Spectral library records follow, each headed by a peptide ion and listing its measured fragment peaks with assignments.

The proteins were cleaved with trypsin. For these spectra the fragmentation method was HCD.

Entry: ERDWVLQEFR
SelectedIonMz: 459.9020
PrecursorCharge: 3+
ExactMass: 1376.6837
mz_values: [119.092, 120.080, 121.286, 125.450, 127.665, 129.101, 130.063, 136.074, 147.112, 156.102, 175.119, 178.226, 178.257, 203.117, 217.080, 231.112, 259.106, 286.157, 322.189, 346.123, 432.224, 451.237, 482.270, 559.243, 562.259, 579.289, 587.256, 658.333, 660.371, 661.360, 686.329, 692.376, 761.331]
intensity_values: [132, 241, 114, 94, 108, 167, 112, 249, 107, 122, 207, 129, 534, 405, 318, 240, 259, 191, 423, 160, 142, 373, 236, 166, 273, 999, 639, 536, 410, 221, 917, 599, 183]
assignment: [null, "Imm-F", null, null, null, null, null, null, null, null, "y1", null, null, null, null, null, null, "b2", "y2", null, null, "y3", null, null, "y4-NH3", "y4", "b4", "a5", null, null, "b5", "y5", null]
ID confidence: 99%

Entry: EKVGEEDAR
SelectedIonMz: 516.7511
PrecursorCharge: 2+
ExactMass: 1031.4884
mz_values: [84.080, 85.925, 86.096, 101.070, 129.102, 130.085, 147.112, 175.118, 178.244, 178.263, 195.114, 203.102, 222.124, 231.097, 240.133, 246.155, 256.165, 258.144, 260.196, 311.206, 321.190, 331.658, 337.202, 337.697, 339.202, 357.213, 371.228, 373.176, 387.176, 388.258, 392.723, 401.724, 429.721, 452.227, 466.245, 490.229, 494.757, 498.746, 499.286, 501.018, 507.751, 543.251, 617.285, 619.272, 628.343, 645.285, 656.346, 673.394, 676.288, 745.347, 757.371, 769.333, 773.343, 775.357, 784.421, 785.404, 787.363, 802.442, 842.403, 858.430, 886.426, 903.449, 914.464, 931.485]
intensity_values: [135, 45, 256, 41, 835, 324, 787, 95, 93, 152, 38, 283, 96, 281, 607, 483, 45, 95, 251, 42, 44, 132, 50, 40, 141, 197, 49, 144, 267, 43, 55, 561, 113, 135, 108, 80, 249, 55, 327, 45, 612, 107, 72, 92, 59, 134, 89, 88, 886, 72, 59, 58, 999, 859, 45, 122, 49, 264, 46, 566, 752, 72, 51, 84]
assignment: ["Imm-K-NH3", null, null, null, null, null, null, "y1", null, null, null, null, null, null, "b2-H2O", "y2", null, "b2", null, null, null, null, null, null, "b3-H2O", "b3", null, null, null, null, null, null, null, "y8 2+", null, "y4", null, null, null, null, "precursor-H2O 2+", null, null, "y5", null, null, null, null, "y6", null, null, "b7-H2O", null, "y7", null, null, null, null, null, null, "y8-NH3", "y8", null, null]
ID confidence: 99%

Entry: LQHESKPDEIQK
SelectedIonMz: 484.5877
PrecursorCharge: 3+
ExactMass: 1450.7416
mz_values: [110.071, 113.689, 119.081, 129.102, 130.085, 131.117, 147.112, 171.149, 175.118, 178.246, 178.261, 197.129, 199.144, 208.096, 224.040, 225.123, 242.150, 249.097, 258.144, 267.108, 275.171, 301.088, 329.079, 365.193, 367.245, 379.212, 386.190, 404.208, 415.658, 435.724, 437.949, 440.892, 441.222, 441.731, 443.723, 448.219, 452.732, 453.255, 455.219, 456.736, 473.250, 517.302, 532.754, 576.740, 605.807, 624.338, 632.318, 661.325, 707.371, 729.377, 771.369, 870.460, 944.511]
intensity_values: [195, 78, 107, 766, 201, 400, 549, 522, 188, 167, 138, 137, 245, 164, 999, 229, 363, 230, 248, 542, 140, 119, 205, 409, 160, 164, 207, 466, 136, 379, 503, 308, 383, 460, 143, 170, 164, 157, 265, 231, 169, 172, 232, 165, 969, 247, 214, 218, 315, 639, 730, 265, 276]
assignment: ["Imm-H", null, null, "y1-H2O", "y1-NH3", null, "y1", null, null, null, null, null, null, null, null, "b2-NH3", "b2", null, "y2-NH3", null, "y2", null, null, "y6 2+", null, "b3", null, "y10 3+", null, null, null, null, null, null, null, null, null, null, null, null, null, "y4", "b9 2+", null, "y10 2+", null, "y5", "y11-NH3 2+", null, "y6", null, null, "y8"]
ID confidence: 99%

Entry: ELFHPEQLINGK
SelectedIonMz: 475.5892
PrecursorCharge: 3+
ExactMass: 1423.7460
mz_values: [101.070, 110.071, 120.080, 129.101, 130.085, 133.085, 136.075, 143.117, 147.112, 166.060, 169.132, 175.118, 178.250, 183.112, 183.148, 185.128, 185.164, 186.124, 197.128, 201.123, 204.133, 215.138, 227.101, 229.119, 233.164, 235.145, 246.180, 257.140, 260.198, 261.158, 263.103, 268.107, 279.133, 283.139, 285.134, 301.151, 311.207, 312.154, 318.177, 319.175, 355.158, 376.188, 377.144, 383.194, 427.223, 431.260, 467.299, 468.300, 481.255, 509.251, 509.769, 518.277, 518.784, 544.347, 637.348, 655.375, 707.349, 735.347, 737.387, 752.375, 836.450, 863.404, 881.469, 898.495]
intensity_values: [115, 341, 591, 388, 170, 134, 473, 113, 387, 169, 164, 224, 238, 144, 142, 181, 298, 155, 999, 198, 635, 468, 119, 131, 123, 111, 233, 240, 114, 111, 231, 203, 466, 209, 952, 328, 150, 226, 827, 265, 175, 142, 290, 208, 123, 710, 203, 271, 262, 592, 164, 113, 114, 361, 147, 173, 110, 658, 361, 374, 156, 567, 323, 574]
assignment: ["Imm-Q", "Imm-H", "Imm-F", "y1-H2O", "y1-NH3", null, null, null, "y1", null, null, null, null, null, null, null, null, "y2-H2O", null, null, "y2", "a2", "int(PE)", null, "int(LF-CO)", null, null, "int(FH-CO)", null, "int(LF)", null, null, null, null, "int(FH)", "y3-NH3", null, null, "y3", null, "int(PEQ)", null, null, null, null, "y4", null, null, null, "b4-H2O", "y9-NH3 2+", "y9 2+", null, "y5", null, "y6-NH3", null, "b6-H2O", null, null, null, "b7-H2O", "y8-NH3", "y8"]
ID confidence: 99%